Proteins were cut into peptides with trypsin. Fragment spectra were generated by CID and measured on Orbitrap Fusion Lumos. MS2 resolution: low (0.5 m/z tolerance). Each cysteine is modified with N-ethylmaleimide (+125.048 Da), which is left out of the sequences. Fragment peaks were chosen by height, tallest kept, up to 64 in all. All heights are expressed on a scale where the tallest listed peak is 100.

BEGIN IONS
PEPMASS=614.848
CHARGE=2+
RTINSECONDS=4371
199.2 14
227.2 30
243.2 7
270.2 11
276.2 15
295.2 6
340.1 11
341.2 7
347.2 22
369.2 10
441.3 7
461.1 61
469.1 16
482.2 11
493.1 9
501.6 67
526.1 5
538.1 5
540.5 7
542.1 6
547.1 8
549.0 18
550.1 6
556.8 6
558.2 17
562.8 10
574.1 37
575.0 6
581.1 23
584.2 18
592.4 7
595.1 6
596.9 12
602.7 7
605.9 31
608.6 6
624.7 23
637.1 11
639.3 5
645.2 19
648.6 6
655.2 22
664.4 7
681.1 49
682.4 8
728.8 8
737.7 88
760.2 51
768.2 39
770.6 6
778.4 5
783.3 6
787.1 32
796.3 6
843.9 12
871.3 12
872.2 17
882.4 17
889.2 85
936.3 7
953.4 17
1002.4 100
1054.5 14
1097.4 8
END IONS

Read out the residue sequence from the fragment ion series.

The uncharged mass of the precursor at m/z 614.848 (2+) is 1227.681 Da.

y ladder, read from the C-terminal end, beginning with water plus a proton (19.018):
y2 276.2: +257.2 = possibly A + W, or E + K/Q, or R + T (order not shown)
y3 347.2: +71.0 = A
y4 461.1: +113.9 = N
y5 574.1: +113.0 = L/I
y6 645.2: +71.1 = A
y7 760.2: +115.0 = D
y8 889.2: +129.0 = E
y9 1002.4: +113.2 = L/I
Final y -> MH+: 226.3 = possibly E + P, or L/I + L/I (order not shown)

The b ladder begins at 1.007 (a proton) and is read from the N-terminus:
b2 227.2: +226.2 = possibly E + P, or L/I + L/I (order not shown)
b3 340.1: +112.9 = L/I
b4 469.1: +129.0 = E
b5 584.2: +115.1 = D
b6 655.2: +71.0 = A
b7 768.2: +113.0 = L/I
b8 882.4: +114.2 = N
b9 953.4: +71.0 = A
b10 1054.5: +101.1 = T
MH+ - H2O - last b ion: 156.2 = R

Reading, N- to C-terminus: [226.2]LEDALNATR (unresolved stretches are given as masses). Mass does not tell L from I, so L stands for either.

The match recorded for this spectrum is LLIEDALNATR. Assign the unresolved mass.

LL accounts for the 226.2 gap (calc. 226.168).
Peptide mass: 1227.682 Da (calculated).

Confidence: very strong, 99%
Identified fragments: a2+ (199.2) | b2+ (227.2) | y2+ (276.2) | b3+ (340.1) | y3+ (347.2) | a4+ (441.3) | y4+ (461.1) | b4+ (469.1) | y9++ (501.6) | y10++ (558.2) | y5+ (574.1) | y5+ isotope (575.0) | b5+ (584.2) | parent-H2O++ (605.9) | b6-H2O+ (637.1) | y6+ (645.2) | b6+ (655.2) | y7+ (760.2) | b7+ (768.2) | y8-H2O+ (871.3) | y8-NH3+ (872.2) | b8+ (882.4) | y8+ (889.2) | b9-NH3+ (936.3) | b9+ (953.4) | y9+ (1002.4) | b10+ (1054.5) | y10-H2O+ (1097.4)